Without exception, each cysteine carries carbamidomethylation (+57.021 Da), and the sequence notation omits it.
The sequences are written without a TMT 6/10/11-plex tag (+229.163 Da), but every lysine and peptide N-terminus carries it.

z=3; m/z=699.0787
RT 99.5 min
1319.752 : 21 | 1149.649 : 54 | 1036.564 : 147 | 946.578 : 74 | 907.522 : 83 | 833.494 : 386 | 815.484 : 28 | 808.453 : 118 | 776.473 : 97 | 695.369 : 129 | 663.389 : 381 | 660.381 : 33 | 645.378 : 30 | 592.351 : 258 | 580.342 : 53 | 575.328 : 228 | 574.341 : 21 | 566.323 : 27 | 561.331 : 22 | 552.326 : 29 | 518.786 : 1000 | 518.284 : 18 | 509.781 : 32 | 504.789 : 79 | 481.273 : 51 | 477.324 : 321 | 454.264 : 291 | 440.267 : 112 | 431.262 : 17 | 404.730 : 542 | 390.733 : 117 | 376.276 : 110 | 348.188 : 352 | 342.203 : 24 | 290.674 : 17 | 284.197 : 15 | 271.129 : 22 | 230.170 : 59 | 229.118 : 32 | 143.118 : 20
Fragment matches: y1 at 376.276; y2 at 477.324; y3 at 592.351; y4 at 663.389; y5 at 776.473; y6 at 833.494; y7 at 946.578; b2 at 481.273; b3 at 580.342; b3^2+ at 290.674; b4 at 695.369; b4^2+ at 348.188; b5 at 808.453; b5^2+ at 404.730; b6 at 907.522; b6^2+ at 454.264; b7 at 1036.564; b7^2+ at 518.786; b8 at 1149.649; b8^2+ at 575.328; b10 at 1319.752; b10^2+ at 660.381; y3-H2O at 574.341; y4-H2O at 645.378; y6-H2O at 815.484; b7-H2O^2+ at 509.781; b8-H2O^2+ at 566.323; int. DL at 229.118; int. LLG at 284.197; int. LVE at 342.203; intact tag at 230.170
Best hit: NHVDLVELLGIADTK
Certainty: near certain
Runners-up: none in contention
PTMs: only the fixed ones | Chemical formula: C88[13C]8H161N21[15N]2O28 | Precursor mass error: +2.5 ppm | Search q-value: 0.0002 | Precursor neutral mass: 2094.214 Da

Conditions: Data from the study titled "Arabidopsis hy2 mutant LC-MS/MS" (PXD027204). The sample analysed here came from Arabidopsis thaliana. The study asks how the phytochromobilin synthase gene HY2 takes part in the salt stress response of Arabidopsis. Seedlings of wild type (Col-4) and the hy2 mutant were treated with 200 mM NaCl or water (mock) for 5 h. Proteins were compared by TMT6-labelled quantitative proteomics with peptide pre-fractionation. Seedlings lysed in urea/SDS buffer, FASP digestion, TMT6 labelling, offline pre-fractionation on Ultimate 3000, nano-LC-MS/MS on Orbitrap Fusion Lumos with EASY-nLC; Proteome Discoverer 2.1 and Scaffold Q+. Sample conditions: strain: Col-4; material: seedlings; genotype: wild type; medium: half-strength Murashige and Skoog, 1% sucrose, agar; fraction: 5. Enzyme: trypsin. Precursors were fragmented using HCD; instrument: Orbitrap Fusion Lumos.